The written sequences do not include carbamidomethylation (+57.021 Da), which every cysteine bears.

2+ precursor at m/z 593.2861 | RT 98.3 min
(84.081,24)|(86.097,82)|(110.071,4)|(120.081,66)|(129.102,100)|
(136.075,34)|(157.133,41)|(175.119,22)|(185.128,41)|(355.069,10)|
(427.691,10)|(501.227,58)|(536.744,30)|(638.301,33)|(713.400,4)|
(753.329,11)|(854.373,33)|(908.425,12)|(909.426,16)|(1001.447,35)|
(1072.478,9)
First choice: IAFTDHYYR (prob. 0.99)
Chemical formula: C56H76N14O15
Monoisotopic mass: 1184.5615 Da
Cleavages seen: 6 of 8
From protein: Amino acid ABC transporter, periplasmic binding protein (PP_3593, Q88GX4)
Location: 99-107
Observed mass: 1184.558 Da
Residues whose order the peaks leave open: H6-Y8
Peak assignments:
(84.081,24) n/a|(86.097,82) L/I immonium|(110.071,4) H immonium|(120.081,66) F immonium|(129.102,100) n/a|
(136.075,34) Y immonium|(157.133,41) a2|(175.119,22) y1|(185.128,41) b2|(355.069,10) n/a|
(427.691,10) y6++|(501.227,58) y7++|(536.744,30) y8++|(638.301,33) y4|(713.400,4) n/a|
(753.329,11) y5|(854.373,33) y6|(908.425,12) n/a|(909.426,16) n/a|(1001.447,35) y7|
(1072.478,9) y8

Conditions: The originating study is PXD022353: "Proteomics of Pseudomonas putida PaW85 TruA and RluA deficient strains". In terms of species, the sample is from Pseudomonas putida KT2440. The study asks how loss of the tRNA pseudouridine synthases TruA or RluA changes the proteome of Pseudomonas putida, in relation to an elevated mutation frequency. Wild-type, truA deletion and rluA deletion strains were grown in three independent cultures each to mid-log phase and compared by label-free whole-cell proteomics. The sample: strain: PaW85 (KT2440 isogenic); material: whole cells; genotype: rluA deletion; medium: M9 glucose + casamino acids; time: mid-log phase. Proteins were digested with trypsin. Spectrometer: LTQ Orbitrap XL.